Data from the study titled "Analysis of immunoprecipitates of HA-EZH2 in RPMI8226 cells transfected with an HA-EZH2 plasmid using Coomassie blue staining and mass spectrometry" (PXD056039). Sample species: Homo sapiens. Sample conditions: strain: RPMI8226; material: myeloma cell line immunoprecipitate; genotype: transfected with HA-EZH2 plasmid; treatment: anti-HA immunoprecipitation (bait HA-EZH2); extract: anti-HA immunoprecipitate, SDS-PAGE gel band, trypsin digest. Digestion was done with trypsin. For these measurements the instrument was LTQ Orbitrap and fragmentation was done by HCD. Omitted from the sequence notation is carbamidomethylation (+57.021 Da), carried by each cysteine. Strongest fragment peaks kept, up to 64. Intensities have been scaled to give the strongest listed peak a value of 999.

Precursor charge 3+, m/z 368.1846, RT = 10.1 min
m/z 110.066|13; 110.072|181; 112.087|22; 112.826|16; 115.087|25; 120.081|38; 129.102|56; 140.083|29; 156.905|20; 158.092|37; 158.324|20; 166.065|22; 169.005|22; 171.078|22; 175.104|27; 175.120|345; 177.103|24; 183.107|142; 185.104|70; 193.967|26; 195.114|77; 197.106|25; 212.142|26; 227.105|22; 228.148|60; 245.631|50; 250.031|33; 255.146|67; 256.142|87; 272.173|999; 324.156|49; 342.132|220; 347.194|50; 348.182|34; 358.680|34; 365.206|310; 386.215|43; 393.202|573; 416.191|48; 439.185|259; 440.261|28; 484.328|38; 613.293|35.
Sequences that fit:
#1 [+27.9949]-RAHPPEDPR 55%
Precursor neutral mass: 1101.532 Da
Assignments:
m/z 110.07: H immonium
m/z 112.09: R-NH3 immonium
m/z 158.09: y1-NH3
m/z 175.12: y1
m/z 185.10: b1
m/z 195.11: internal-PP
m/z 197.11: b3 2+
m/z 227.11: internal-PE
m/z 228.15: a2
m/z 245.63: b4 2+
m/z 255.15: y2-NH3
m/z 256.14: b2
m/z 272.17: y2
m/z 324.16: internal-PPE
m/z 342.13: internal-PED
m/z 358.68: b6 2+
m/z 365.21: a3
m/z 393.20: b3
m/z 416.19: b7 2+
m/z 439.19: internal-PPED
m/z 613.29: y5